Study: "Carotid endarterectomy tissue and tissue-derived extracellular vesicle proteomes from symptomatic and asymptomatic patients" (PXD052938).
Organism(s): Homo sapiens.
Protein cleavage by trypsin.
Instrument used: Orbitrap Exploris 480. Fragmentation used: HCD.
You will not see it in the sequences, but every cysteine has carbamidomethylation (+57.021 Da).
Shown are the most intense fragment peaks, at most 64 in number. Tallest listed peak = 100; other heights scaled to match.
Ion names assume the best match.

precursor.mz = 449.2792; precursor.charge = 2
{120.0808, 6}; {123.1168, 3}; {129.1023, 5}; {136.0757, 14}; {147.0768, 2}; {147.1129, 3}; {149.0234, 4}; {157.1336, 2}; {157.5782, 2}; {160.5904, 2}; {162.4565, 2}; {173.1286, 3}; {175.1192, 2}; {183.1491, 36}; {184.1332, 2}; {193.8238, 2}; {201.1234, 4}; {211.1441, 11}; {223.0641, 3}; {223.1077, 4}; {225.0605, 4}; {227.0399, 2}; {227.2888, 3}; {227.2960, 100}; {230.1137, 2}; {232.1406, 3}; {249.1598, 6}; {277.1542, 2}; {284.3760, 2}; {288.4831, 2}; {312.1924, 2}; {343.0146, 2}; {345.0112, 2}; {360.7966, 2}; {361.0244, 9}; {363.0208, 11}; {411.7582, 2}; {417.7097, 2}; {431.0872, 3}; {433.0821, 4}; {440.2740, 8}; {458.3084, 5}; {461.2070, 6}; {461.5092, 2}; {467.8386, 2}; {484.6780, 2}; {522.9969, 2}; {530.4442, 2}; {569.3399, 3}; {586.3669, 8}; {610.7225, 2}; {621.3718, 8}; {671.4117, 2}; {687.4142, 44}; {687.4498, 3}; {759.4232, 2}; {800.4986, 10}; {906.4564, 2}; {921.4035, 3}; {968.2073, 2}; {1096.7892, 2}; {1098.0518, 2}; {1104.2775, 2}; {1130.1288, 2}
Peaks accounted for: y1+ = 175.1192 | y2+ = 232.1406 | y4+ = 458.3084 | y5+ = 586.3669 | y6+ = 687.4142 | y7+ = 800.4986 | b2+ = 211.1441 | b3+ = 312.1924 | y5-NH3+ = 569.3399 | a2+ = 183.1491 | prec-H2O++ = 440.2740
Best candidate: PITQLLGR
Match confidence: near certain
Alternatives: none found
Modified residues: none; Explained intensity: 33%; From protein: Integrin alpha-M (ITGAM, P11215); Residues: 217-224; Precursor neutral mass: 896.544 Da; Stretches of unproven order: none